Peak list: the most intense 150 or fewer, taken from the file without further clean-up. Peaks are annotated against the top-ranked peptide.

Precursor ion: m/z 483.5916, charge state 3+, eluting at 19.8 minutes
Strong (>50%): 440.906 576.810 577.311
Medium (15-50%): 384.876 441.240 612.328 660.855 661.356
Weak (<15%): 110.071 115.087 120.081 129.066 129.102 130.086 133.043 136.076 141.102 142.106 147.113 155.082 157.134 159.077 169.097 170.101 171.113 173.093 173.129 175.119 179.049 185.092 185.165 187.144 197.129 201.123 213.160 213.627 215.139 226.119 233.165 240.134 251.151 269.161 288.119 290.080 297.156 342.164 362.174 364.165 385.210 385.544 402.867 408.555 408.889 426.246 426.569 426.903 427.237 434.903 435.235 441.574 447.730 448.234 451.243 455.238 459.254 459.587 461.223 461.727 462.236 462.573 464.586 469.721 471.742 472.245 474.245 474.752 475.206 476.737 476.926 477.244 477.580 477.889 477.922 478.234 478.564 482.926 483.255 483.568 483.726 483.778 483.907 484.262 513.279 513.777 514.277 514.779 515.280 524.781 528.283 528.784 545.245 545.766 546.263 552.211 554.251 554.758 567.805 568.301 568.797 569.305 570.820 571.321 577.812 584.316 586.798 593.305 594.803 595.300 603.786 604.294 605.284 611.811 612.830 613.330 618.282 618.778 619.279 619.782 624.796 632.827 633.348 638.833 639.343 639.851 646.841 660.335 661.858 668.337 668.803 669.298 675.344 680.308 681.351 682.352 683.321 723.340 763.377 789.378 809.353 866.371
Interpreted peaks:
  175.119 y1
  426.246 y4
  213.627 y4^2
  513.279 y5
  584.316 y6
  471.742 y9^2
  528.283 y10^2
  576.810 y11^2
  612.328 y12^2
  408.555 y12^3
  660.855 y13^2
  440.906 y13^3
  464.586 y14^3
  129.066 b2
  226.119 b3
  297.156 b4
  567.805 y11-H2O^2
  568.301 y11-NH3^2
  269.161 a4
  141.102 int. AP-CO
  155.082 int. PG
  159.077 int. AS
  169.097 int. AP
  173.129 int. LS-CO
  185.092 int. SP
  201.123 int. LS
  240.134 int. APA
  569.305 int. PLSRD
  142.106 int. AP-CO iso1
  170.101 int. AP iso1
  408.889 y12^3 iso1
  441.240 y13^3 iso1
  441.574 y13^3 iso2
  472.245 y9^2 iso1
  528.784 y10^2 iso1
  577.311 y11^2 iso1
  577.812 y11^2 iso2
  612.830 y12^2 iso1
  613.330 y12^2 iso2
  661.356 y13^2 iso1
  661.858 y13^2 iso2
Interpretation: GAPAPLSRDASPPGR
Chance of being right: 99%
Modified residues: none | Molecular formula: C61H101N21O20 | Calculated mass: 1447.7532 Da | Observed mass: 1447.753 Da | Residues whose order the peaks leave open: S7-D9, P12-G14

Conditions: Sample details: run type: standard. Fragment ions were generated by HCD. No biological sample was used; the peptides were synthesised.